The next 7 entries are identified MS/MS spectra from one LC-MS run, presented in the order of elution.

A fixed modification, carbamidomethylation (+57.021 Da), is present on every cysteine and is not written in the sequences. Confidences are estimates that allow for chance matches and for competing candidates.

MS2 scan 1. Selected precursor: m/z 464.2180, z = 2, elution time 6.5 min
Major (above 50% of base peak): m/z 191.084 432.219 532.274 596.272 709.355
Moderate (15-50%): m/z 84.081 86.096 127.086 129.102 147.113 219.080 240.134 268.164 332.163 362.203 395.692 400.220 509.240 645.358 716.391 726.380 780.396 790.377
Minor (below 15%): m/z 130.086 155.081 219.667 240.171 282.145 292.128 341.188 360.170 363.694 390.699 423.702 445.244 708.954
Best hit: M(+15.99)ALSM(+15.99)SQK
ID confidence: firm, 99%
Calculated monoisotopic mass: 926.4201 Da | Explained intensity: 75% | Bonds covered: 6 of 7
Assigned peaks: immonium K-NH3 84.081 | immonium L/I 86.096 | y1-H2O 129.102 | y1-NH3 130.086 | y1 147.113 | b2-CH4SO 155.081 | a2 191.084 | b2 219.080 | b3-CH4SO 268.164 | b3 332.163 | y3 362.203 | y7(2+) 390.699 | prec-CH4SO(2+) 432.219 | y4 509.240 | y5-CH4SO 532.274 | y5 596.272 | y6-CH4SO 645.358 | y6 709.355 | y7-CH4SO 716.391 | y7 780.396

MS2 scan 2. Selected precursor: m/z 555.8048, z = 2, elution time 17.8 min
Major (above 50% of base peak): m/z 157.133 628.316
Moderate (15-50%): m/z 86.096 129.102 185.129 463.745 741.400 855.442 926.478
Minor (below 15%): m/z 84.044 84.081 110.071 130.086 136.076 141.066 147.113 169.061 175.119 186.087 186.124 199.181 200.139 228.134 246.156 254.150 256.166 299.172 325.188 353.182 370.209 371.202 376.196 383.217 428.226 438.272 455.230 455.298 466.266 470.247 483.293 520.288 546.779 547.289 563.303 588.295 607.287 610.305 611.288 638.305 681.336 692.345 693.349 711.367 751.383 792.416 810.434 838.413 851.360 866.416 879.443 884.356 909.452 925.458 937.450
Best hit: ALANLASSHAR
ID confidence: firm, 99%
Calculated monoisotopic mass: 1109.5942 Da | Explained intensity: 76% | Bonds covered: 9 of 10
Assigned peaks: immonium L/I 86.096 | immonium H 110.071 | a2 157.133 | y1 175.119 | b2 185.129 | AN internal 186.087 | NL-CO internal 200.139 | NL internal 228.134 | y2 246.156 | b3 256.166 | LAN internal 299.172 | b4-NH3 353.182 | b4 370.209 | y7(2+) 371.202 | y3 383.217 | y8(2+) 428.226 | y9-NH3(2+) 455.230 | a5 455.298 | y9(2+) 463.745 | b5-NH3 466.266 | y4 470.247 | b5 483.293 | y10(2+) 520.288 | prec-NH3(2+) 547.289 | y6-H2O 610.305 | y6-NH3 611.288 | y6 628.316 | b8-NH3 711.367 | y7 741.400 | y8-NH3 838.413 | y8 855.442 | y9-NH3 909.452 | y9 926.478

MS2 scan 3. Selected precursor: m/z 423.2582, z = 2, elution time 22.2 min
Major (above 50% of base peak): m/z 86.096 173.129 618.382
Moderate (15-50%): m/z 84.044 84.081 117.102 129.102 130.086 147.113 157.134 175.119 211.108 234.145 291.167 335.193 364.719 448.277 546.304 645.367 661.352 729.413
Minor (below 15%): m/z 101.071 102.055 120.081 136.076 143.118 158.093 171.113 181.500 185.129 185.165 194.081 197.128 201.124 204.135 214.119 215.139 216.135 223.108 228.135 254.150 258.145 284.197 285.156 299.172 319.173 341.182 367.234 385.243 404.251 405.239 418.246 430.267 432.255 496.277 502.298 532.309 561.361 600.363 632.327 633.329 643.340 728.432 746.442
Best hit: VQGILTSK
ID confidence: firm, 99%
Calculated monoisotopic mass: 844.5018 Da | Explained intensity: 58% | Bonds covered: 7 of 7
Assigned peaks: immonium Q-NH3 84.044 | immonium K-NH3 84.081 | immonium L/I 86.096 | immonium Q 101.071 | y1-H2O 129.102 | y1-NH3 130.086 | GI-CO internal 143.118 | y1 147.113 | GI internal 171.113 | LT-H2O internal 197.128 | b2-NH3 211.108 | LT internal 215.139 | y2-H2O 216.135 | b2 228.135 | y2 234.145 | GIL internal 284.197 | b3 285.156 | QGI internal 299.172 | y3 335.193 | y7-H2O(2+) 364.719 | GILT internal 385.243 | y4-H2O 430.267 | y4 448.277 | y5 561.361 | y6 618.382 | y7-H2O 728.432 | y7-NH3 729.413 | y7 746.442
Likely also present: ALEGALSGK, charge 2, m/z 423.24; its peaks: b2 185.129 | y2 204.135 | y3 291.167 | y4 404.251 | y6 532.309 | y7 661.352

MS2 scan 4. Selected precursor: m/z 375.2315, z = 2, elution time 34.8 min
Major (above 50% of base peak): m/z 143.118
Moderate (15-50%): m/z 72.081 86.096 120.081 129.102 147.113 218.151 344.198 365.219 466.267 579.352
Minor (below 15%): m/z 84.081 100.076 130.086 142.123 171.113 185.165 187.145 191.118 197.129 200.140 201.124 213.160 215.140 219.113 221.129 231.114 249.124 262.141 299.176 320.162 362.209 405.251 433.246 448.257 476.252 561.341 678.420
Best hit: AVITFAK
ID confidence: firm, 99%
Calculated monoisotopic mass: 748.4483 Da | Explained intensity: 98% | Bonds covered: 6 of 6
Assigned peaks: immonium V 72.081 | immonium K-NH3 84.081 | immonium L/I 86.096 | immonium F 120.081 | y1-H2O 129.102 | y1-NH3 130.086 | a2 143.118 | y1 147.113 | b2 171.113 | VI-CO internal 185.165 | IT-CO internal 187.145 | FA-CO internal 191.118 | IT-H2O internal 197.129 | y2-H2O 200.140 | y2-NH3 201.124 | VI internal 213.160 | IT internal 215.140 | y2 218.151 | FA internal 219.113 | TF-CO internal 221.129 | TF-H2O internal 231.114 | TF internal 249.124 | TFA internal 320.162 | ITF-H2O internal 344.198 | ITF internal 362.209 | y3 365.219 | ITFA internal 433.246 | y4-H2O 448.257 | y4 466.267 | y5-H2O 561.341 | y5 579.352 | y6 678.420

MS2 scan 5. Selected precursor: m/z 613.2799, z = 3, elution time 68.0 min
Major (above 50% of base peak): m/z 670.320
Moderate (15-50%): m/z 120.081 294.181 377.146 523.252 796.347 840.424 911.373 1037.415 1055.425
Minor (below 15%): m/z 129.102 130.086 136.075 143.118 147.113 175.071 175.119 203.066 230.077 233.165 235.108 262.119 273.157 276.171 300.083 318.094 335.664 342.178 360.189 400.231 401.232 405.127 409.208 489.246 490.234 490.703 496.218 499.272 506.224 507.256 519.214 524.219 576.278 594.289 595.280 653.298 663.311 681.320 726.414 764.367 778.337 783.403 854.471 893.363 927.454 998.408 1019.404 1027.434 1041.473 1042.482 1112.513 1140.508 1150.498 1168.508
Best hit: KGSSFSSDDSGIFNDFK
ID confidence: firm, 99%
Calculated monoisotopic mass: 1836.8166 Da | Explained intensity: 87% | Bonds covered: 14 of 16
Assigned peaks: immonium F 120.081 | y1-H2O 129.102 | y1-NH3 130.086 | y1 147.113 | SS internal 175.071 | SD internal 203.066 | ND internal 230.077 | SF internal 235.108 | FN internal 262.119 | b3 273.157 | y2-H2O 276.171 | y2 294.181 | SDD-H2O internal 300.083 | SDD internal 318.094 | y5(2+) 335.664 | b4-H2O 342.178 | b4 360.189 | FND internal 377.146 | SSDD internal 405.127 | y3 409.208 | b5-H2O 489.246 | b5-NH3 490.234 | b10-H2O(2+) 490.703 | y4-NH3 506.224 | b5 507.256 | b11-H2O(2+) 519.214 | y4 523.252 | b6-H2O 576.278 | b6 594.289 | y5-NH3 653.298 | b7-H2O 663.311 | y5 670.320 | b7 681.320 | b8-H2O 778.337 | y6 783.403 | b8 796.347 | y7 840.424 | b9-H2O 893.363 | b9 911.373 | y8 927.454 | b10 998.408 | a11 1027.434 | b11-H2O 1037.415 | y9 1042.482 | b11 1055.425 | b12-H2O 1150.498 | b12 1168.508

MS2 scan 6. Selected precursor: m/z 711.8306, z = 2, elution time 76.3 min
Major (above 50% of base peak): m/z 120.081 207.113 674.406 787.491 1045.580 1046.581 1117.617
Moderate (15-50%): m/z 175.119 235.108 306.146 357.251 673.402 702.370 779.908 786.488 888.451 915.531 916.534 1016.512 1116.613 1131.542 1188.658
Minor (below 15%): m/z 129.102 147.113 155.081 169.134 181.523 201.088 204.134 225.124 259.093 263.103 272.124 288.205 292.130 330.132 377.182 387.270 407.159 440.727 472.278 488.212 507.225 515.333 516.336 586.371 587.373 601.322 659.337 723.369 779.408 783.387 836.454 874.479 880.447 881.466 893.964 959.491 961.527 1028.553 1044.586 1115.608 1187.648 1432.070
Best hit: SGFDGAWTEDPLK
ID confidence: firm, 99%
Calculated monoisotopic mass: 1421.6463 Da | Explained intensity: 20% | Bonds covered: 9 of 12
Assigned peaks: immonium F 120.081 | y1-H2O 129.102 | y1 147.113 | b3 292.130 | y3 357.251 | b4 407.159 | y4 472.278 | y5 601.322 | y6 702.370 | y7 888.451 | y8 959.491 | y9 1016.512 | y10 1131.542
Likely also present: SFAAEEISAQVLR, charge 2, m/z 710.88; its peaks: y1 175.119 | b2 235.108 | y2 288.205 | b3 306.146 | b4 377.182 | y3 387.270 | y4 515.333 | y5 586.371 | y6 673.402 | y7 786.488 | y8 915.531 | y10 1115.608

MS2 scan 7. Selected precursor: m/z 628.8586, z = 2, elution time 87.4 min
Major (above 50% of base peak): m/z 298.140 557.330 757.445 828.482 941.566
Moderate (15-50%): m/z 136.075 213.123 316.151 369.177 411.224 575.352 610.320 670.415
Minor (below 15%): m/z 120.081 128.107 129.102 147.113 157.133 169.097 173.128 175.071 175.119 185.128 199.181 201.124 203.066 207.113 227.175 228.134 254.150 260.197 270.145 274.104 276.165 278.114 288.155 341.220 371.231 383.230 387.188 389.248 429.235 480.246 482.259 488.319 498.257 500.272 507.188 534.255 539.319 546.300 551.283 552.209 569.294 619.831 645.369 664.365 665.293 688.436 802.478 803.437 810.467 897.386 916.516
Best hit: DSILASIPAELK
ID confidence: firm, 99%
Calculated monoisotopic mass: 1255.7024 Da | Explained intensity: 62% | Bonds covered: 8 of 11
Assigned peaks: y1-H2O 129.102 | y1 147.113 | LA-CO internal 157.133 | PA internal 169.097 | SI-CO internal 173.128 | a2 175.071 | LA internal 185.128 | IL-CO internal 199.181 | SI internal 201.124 | b2 203.066 | IL internal 227.175 | y2 260.197 | a3 288.155 | b3-H2O 298.140 | b3 316.151 | y3-H2O 371.231 | b4-H2O 411.224 | b4 429.235 | b5-H2O 482.259 | b5 500.272 | y5-H2O 539.319 | y5 557.330 | b6-H2O 569.294 | y6 670.415 | y7 757.445 | y8-H2O 810.467 | y8 828.482 | y9 941.566

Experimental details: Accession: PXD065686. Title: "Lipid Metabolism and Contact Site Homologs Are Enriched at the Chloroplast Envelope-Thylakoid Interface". The sample is from Lathyrus oleraceus. Pea chloroplasts were lysed, and membranes were separated on discontinuous then continuous sucrose gradients. Fractions were TCA-precipitated, gel-loaded and digested in-gel with trypsin. Peptides were run by nano-LC-MS/MS on a CSH C18 column with an Orbitrap Eclipse and searched with Mascot. The protein sample was treated with trypsin for digestion. Instrument used: Orbitrap Eclipse.